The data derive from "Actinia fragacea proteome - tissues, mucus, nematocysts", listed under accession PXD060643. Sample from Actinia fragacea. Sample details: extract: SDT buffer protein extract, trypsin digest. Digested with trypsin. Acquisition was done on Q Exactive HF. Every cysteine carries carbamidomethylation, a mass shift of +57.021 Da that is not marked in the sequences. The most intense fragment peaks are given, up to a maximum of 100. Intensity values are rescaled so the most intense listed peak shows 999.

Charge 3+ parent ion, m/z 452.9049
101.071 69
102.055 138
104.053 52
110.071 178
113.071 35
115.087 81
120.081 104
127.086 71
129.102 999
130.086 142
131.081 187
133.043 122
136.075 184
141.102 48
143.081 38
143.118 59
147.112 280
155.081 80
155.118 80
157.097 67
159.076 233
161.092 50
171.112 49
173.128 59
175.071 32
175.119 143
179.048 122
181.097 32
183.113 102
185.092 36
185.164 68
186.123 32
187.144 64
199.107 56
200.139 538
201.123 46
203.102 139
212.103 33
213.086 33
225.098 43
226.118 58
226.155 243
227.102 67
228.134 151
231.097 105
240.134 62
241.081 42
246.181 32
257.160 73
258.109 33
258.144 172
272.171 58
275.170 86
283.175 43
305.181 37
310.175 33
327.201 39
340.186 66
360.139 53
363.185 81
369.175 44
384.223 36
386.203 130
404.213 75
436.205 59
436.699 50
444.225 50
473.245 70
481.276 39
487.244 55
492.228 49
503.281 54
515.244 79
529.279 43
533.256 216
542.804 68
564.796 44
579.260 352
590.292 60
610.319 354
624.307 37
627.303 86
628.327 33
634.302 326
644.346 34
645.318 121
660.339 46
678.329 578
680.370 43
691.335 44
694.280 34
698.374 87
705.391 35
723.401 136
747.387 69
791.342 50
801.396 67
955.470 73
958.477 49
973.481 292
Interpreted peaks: 101.071 [imm Q], 102.055 [imm E], 129.102 [y1-H2O+], 130.086 [y1-NH3+], 131.081 [a2+], 147.112 [y1+], 159.076 [b2+], 228.134 [a3+], 257.160 [y2-H2O+], 258.144 [y2-NH3+], 275.170 [y2+], 283.175 [int(GPK)], 340.186 [int(PEL)], 360.139 [int(TEE)], 384.223 [b4+], 386.203 [y3-H2O+], 404.213 [y3+], 481.276 [b5+], 487.244 [y8++], 515.244 [y4-H2O+], 533.256 [y4+], 610.319 [b6+], 628.327 [y11++], 634.302 [y5+], 705.391 [b7-H2O+], 723.401 [b7+], 747.387 [y6+], 955.470 [y8-H2O+], 973.481 [y8+]
Rank 1: TGPKPELTEEQK
Reliability: almost certain
Formula: C58H97N15O22; Calculated mass: 1355.6933 Da; Precursor error: -0.3 ppm; Intensity explained: 44%; Bonds covered: 10 of 11; Protein: Caltractin (LOC116291872, A0A6P8HEV8); Location: 19-30; Observed mass: 1355.693 Da; Stretches of unproven order: P3-K4